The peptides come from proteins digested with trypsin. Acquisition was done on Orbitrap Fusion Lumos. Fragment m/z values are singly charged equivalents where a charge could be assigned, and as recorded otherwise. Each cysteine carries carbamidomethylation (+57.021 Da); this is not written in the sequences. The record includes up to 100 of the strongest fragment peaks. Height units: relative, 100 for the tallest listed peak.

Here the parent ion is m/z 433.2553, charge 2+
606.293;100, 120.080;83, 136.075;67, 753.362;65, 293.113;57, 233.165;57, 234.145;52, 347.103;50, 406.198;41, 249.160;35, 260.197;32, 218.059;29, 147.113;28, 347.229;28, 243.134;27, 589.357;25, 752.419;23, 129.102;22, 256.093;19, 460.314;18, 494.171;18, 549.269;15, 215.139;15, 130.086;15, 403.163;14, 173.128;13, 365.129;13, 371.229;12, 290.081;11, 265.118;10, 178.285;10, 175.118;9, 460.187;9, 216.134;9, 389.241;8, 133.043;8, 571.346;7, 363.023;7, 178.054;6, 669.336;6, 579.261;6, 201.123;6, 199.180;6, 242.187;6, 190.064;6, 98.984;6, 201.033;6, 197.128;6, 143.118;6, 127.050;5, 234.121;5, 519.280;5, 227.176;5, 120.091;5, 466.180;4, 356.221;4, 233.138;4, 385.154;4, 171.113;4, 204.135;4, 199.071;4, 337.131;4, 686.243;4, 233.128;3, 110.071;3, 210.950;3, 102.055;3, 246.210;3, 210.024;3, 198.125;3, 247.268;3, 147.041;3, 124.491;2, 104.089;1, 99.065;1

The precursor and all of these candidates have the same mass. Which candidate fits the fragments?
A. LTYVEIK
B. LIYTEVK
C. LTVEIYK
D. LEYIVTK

LEYIVTK (D). Matched fragment ions of the b and y series: 5 for A, 3 for B, 3 for C and 7 for D.

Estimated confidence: 0.85
Ion assignments: 102.055 -> imm E, 129.102 -> y1-H2O, 130.086 -> y1-NH3, 136.075 -> imm Y, 147.113 -> y1, 215.139 -> a2, 243.134 -> b2, 347.229 -> y3, 406.198 -> b3, 460.314 -> y4, 519.280 -> b4, 752.419 -> y6